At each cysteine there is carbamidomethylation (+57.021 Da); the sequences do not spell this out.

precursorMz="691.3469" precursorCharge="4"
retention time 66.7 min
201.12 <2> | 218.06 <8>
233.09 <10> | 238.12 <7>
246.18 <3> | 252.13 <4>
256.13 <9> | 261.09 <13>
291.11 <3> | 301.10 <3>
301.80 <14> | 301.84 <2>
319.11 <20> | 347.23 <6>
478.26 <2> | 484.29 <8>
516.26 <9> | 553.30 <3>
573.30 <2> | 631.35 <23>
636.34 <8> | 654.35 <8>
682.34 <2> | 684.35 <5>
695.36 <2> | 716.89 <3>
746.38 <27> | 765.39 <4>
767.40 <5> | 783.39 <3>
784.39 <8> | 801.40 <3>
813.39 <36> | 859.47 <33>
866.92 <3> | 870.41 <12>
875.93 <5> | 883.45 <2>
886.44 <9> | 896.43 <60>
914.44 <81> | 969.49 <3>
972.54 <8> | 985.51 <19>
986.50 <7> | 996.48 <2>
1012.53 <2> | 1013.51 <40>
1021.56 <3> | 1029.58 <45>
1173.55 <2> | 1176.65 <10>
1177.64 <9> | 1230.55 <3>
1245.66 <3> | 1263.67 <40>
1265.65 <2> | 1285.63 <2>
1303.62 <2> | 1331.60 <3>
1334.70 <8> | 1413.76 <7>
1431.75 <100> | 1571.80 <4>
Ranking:
1. MEVRPAETVCGTPASFGLLDFHTVK 0.99
Modified residues: only the fixed ones
Formula: C122H192N32O37S2
Calculated monoisotopic mass: 2761.3568 Da
Mass error: +0.6 ppm
Organism: Sordaria macrospora
Neutral mass: 2761.358 Da
Stretches of unproven order: M1-E2, V3-R4, P5-A6, V24-K25
Annotated peaks: 246.18 y2 | 347.23 y3 | 484.29 y4 | 631.35 y5 | 746.38 y6 | 859.47 y7 | 972.54 y8 | 1029.58 y9 | 1176.65 y10 | 1263.67 y11 | 1334.70 y12 | 1431.75 y13 | 261.09 b2 | 516.26 b4 | 684.35 b6 | 813.39 b7 | 914.44 b8 | 1013.51 b9 | 1173.55 b10 | 1230.55 b11 | 1331.60 b12 | 478.26 y8-NH3++ | 1012.53 y9-NH3 | 1245.66 y11-H2O | 1413.76 y13-H2O | 1571.80 y15-H2O | 866.92 y16-NH3++ | 896.43 b8-H2O | 996.48 b9-NH3 | 233.09 a2 | 985.51 a9 | 201.12 internal-TV | 218.06 internal-CG | 238.12 internal-GTP-H2O | 256.13 internal-GTP | 301.10 internal-CGT-H2O | 319.11 internal-CGT | 573.30 internal-PASFGL

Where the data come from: The sample was prepared from Sordaria macrospora. Sample conditions: strain: R19027 (wild type); genotype: wild type; genome: PRJNA391581; material: mycelium; time: 7 days; medium: BMM liquid medium; method: trypsin digestion, pH 8. The proteins had been digested by trypsin.